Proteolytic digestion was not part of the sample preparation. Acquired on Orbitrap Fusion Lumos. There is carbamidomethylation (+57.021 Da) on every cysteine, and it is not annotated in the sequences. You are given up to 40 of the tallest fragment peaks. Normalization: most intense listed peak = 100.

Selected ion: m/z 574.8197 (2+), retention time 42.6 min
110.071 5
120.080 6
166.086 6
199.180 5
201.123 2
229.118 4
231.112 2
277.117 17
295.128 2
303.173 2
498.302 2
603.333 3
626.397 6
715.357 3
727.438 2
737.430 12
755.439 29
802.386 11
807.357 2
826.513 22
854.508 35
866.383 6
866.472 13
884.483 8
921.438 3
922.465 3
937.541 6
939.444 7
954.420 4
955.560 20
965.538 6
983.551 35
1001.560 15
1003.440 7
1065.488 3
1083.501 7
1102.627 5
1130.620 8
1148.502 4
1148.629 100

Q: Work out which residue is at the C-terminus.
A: The residue is phenylalanine (F).

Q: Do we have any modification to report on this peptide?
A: Modifications to report: none.

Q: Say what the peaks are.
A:
166.086  y1 +F
295.128  y2 +E
922.465  y7
498.302  b4
626.397  b5 +K
755.439  b6 +E
854.508  b7 +V
983.551  b8 +E
277.117  y2-H2O
737.430  b6-H2O
965.538  b8-H2O
199.180  a2
826.513  a7
955.560  a8
1148.629  p
120.080  immonium F

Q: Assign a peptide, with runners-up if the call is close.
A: LIRDKEVEF, 99%

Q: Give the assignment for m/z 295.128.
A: The signal at m/z 295.128 is annotated y2: the last 2 residues (EF), charge 1+.

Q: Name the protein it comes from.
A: YLP motif-containing protein 1 (YLPM1, P49750, Homo sapiens), residues 1853 to 1861.

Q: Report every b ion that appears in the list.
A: b4, b5, b6, b7 and b8.

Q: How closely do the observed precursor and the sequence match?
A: Using the theoretical m/z of 574.8191, one obtains an error of +1.0 ppm.